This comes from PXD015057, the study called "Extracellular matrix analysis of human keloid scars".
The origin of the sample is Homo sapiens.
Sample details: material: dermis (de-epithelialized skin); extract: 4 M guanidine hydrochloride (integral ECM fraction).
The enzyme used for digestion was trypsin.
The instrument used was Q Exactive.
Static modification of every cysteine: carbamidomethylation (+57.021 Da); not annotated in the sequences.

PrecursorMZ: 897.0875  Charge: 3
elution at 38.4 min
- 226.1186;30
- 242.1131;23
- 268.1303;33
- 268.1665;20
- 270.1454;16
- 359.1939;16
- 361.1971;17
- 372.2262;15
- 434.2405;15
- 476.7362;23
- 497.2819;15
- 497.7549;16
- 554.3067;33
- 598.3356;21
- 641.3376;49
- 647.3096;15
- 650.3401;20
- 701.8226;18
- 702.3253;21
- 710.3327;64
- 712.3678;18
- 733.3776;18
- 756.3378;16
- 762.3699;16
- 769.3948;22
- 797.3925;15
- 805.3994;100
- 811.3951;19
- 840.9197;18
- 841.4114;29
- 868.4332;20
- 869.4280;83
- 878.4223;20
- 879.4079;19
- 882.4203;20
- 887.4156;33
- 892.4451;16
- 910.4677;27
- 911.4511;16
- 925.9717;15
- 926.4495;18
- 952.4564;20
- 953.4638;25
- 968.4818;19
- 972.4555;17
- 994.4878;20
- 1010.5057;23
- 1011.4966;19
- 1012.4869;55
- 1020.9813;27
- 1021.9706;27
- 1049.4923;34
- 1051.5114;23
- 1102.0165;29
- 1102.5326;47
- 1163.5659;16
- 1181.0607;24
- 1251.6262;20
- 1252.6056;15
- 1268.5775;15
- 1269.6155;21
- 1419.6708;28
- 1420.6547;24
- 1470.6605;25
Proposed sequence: GFSGLQGPP[+15.9949]GPP[+15.9949]GSPGEQGPSGASGPAGPR
Confidence: 0.15
Other candidates: GFSGLQGPPGPP[+15.9949]GSP[+15.9949]GEQGPSGASGPAGPR [0.10]; GFSGLQGPP[+15.9949]GPPGSP[+15.9949]GEQGPSGASGPAGPR [0.10]
These differ only in where the modification sits.
Observed mass: 2688.241 Da
Peak annotations (first sequence):
- 226.1186;30 = ?
- 242.1131;23 = ?
- 268.1303;33 = ?
- 268.1665;20 = ?
- 270.1454;16 = ?
- 359.1939;16 = ?
- 361.1971;17 = ?
- 372.2262;15 = ?
- 434.2405;15 = ?
- 476.7362;23 = ?
- 497.2819;15 = y5+
- 497.7549;16 = ?
- 554.3067;33 = y6+
- 598.3356;21 = ?
- 641.3376;49 = y7+
- 647.3096;15 = b7+
- 650.3401;20 = ?
- 701.8226;18 = ?
- 702.3253;21 = y16-H2O++
- 710.3327;64 = ?
- 712.3678;18 = y8+
- 733.3776;18 = ?
- 756.3378;16 = ?
- 762.3699;16 = ?
- 769.3948;22 = y9+
- 797.3925;15 = ?
- 805.3994;100 = ?
- 811.3951;19 = ?
- 840.9197;18 = ?
- 841.4114;29 = ?
- 868.4332;20 = ?
- 869.4280;83 = ?
- 878.4223;20 = ?
- 879.4079;19 = y20-H2O++
- 882.4203;20 = ?
- 887.4156;33 = ?
- 892.4451;16 = ?
- 910.4677;27 = ?
- 911.4511;16 = ?
- 925.9717;15 = ?
- 926.4495;18 = ?
- 952.4564;20 = ?
- 953.4638;25 = y11+
- 968.4818;19 = ?
- 972.4555;17 = ?
- 994.4878;20 = ?
- 1010.5057;23 = y12+
- 1011.4966;19 = b11+
- 1012.4869;55 = ?
- 1020.9813;27 = ?
- 1021.9706;27 = y23++
- 1049.4923;34 = ?
- 1051.5114;23 = ?
- 1102.0165;29 = ?
- 1102.5326;47 = ?
- 1163.5659;16 = b13-H2O+
- 1181.0607;24 = ?
- 1251.6262;20 = ?
- 1252.6056;15 = ?
- 1268.5775;15 = b14+
- 1269.6155;21 = ?
- 1419.6708;28 = ?
- 1420.6547;24 = ?
- 1470.6605;25 = ?